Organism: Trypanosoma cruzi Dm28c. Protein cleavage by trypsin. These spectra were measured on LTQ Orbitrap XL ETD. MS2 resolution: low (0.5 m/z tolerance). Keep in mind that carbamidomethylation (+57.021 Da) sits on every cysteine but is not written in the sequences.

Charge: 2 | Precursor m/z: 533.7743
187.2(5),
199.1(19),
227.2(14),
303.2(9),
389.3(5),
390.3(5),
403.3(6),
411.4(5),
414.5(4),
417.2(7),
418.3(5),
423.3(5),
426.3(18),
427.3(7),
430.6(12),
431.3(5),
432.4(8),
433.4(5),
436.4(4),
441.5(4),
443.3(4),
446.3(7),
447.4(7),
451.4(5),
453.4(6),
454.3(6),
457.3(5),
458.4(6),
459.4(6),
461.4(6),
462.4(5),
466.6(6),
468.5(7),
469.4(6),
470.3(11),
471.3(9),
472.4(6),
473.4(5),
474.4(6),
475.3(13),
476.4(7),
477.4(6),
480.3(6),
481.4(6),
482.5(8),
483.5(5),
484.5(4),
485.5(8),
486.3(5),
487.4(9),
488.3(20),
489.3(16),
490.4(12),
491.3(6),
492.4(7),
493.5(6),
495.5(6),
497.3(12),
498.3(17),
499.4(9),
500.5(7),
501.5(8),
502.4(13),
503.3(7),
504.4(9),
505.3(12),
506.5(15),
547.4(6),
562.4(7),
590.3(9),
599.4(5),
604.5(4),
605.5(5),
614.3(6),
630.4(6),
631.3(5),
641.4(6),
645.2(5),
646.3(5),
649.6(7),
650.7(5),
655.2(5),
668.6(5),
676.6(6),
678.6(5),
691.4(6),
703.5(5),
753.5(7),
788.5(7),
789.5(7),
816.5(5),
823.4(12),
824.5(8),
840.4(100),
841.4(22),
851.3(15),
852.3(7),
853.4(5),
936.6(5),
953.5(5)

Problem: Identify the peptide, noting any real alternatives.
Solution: IISYDVNDK
Conf.: confident

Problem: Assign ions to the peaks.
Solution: 199.1 (a2), 227.2 (b2), 457.3 (y4-H2O), 475.3 (y4), 590.3 (y5), 691.4 (b6), 823.4 (y7-NH3), 840.4 (y7), 841.4 (y7 M+1), 953.5 (y8)

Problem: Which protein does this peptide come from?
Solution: Pretranslocation protein (TCDM_00701, V5BBD8), residues 98 to 106.